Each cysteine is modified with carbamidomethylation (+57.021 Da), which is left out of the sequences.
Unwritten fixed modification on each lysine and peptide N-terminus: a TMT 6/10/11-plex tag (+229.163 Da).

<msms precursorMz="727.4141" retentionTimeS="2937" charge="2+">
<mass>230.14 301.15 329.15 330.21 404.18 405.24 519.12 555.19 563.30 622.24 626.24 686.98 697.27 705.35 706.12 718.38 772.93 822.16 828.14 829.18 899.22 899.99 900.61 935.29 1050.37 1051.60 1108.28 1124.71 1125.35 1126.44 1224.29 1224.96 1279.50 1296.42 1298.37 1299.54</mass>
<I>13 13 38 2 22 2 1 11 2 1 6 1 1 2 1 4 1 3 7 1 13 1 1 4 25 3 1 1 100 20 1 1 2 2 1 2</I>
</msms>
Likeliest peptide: VPEAPVIDTQR
Chance of being right: 99%
Modifications: only the fixed ones
Chemical formula: C61[13C]4H109N16[15N]O20
Calculated monoisotopic mass: 1452.8139 Da
Share of listed intensity explained: 88%
Backbone bonds with an ion: 7 of 10
Species: Mus musculus
Precursor neutral mass: 1452.814 Da
Stretches of unproven order: P2-E3, P5-V6, T9-Q10
Fragment assignments:
1125.35,y10
329.15,b1
1050.37,b8
404.18,y3
1126.44,y10 isotope
899.22,y8
301.15,a1
555.19,b3
828.14,y7
626.24,b4
935.29,b7
718.38,precursor-H2O++
822.16,b6
563.30,y10++
1279.50,b10
705.35,b5-H2O
405.24,y3 isotope
829.18,y7 isotope
519.12,y4

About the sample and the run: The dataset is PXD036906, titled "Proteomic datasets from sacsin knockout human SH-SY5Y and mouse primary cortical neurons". This one is from Mus musculus. Proteins were digested with trypsin. Fragmentation method: CID. The fragment scans are low resolution (about ±0.5 m/z).